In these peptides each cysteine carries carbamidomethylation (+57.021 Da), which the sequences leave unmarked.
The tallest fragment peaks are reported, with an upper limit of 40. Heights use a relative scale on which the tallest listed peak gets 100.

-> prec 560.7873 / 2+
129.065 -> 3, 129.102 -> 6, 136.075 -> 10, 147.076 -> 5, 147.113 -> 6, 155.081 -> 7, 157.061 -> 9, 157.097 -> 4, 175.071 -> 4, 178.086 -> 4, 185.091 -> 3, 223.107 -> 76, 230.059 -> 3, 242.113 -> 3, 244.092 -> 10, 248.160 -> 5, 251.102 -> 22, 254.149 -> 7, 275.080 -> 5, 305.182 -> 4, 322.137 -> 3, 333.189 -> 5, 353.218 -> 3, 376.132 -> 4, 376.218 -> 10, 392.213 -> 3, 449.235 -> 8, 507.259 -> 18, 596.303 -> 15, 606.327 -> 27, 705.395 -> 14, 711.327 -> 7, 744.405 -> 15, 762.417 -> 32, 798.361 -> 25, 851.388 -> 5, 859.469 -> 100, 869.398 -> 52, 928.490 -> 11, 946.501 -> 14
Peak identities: 147.113 [y1+]; 248.160 [y2+]; 376.218 [y4+]; 507.259 [y5+]; 606.327 [y6+]; 705.395 [y7+]; 762.417 [y8+]; 859.469 [y9+]; 946.501 [y10+]; 175.071 [b2+]; 129.102 [y1-H2O+]; 744.405 [y8-H2O+]; 928.490 [y10-H2O+]; 157.061 [b2-H2O+]; 244.092 [b3-H2O+]; 596.303 [b7-H2O+]; 147.076 [a2+]; 129.065 [GA internal]; 155.081 [PG internal]; 157.097 [GV internal]; 185.091 [SP internal]; 242.113 [SPG internal]; 254.149 [PGV internal]; 353.218 [PGVV internal]
Match: SSSPGVVMGATK (almost certain)
Modifications: none
Molecular formula: C46H81N13O17S
Precursor error: +0.6 ppm
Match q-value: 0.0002
Observed mass: 1119.560 Da

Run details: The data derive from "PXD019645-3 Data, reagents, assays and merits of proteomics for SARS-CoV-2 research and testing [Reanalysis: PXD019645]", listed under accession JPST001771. Experimental condition: material: cells. The sample was digested using trypsin. Instrument for these spectra: Orbitrap Fusion Lumos.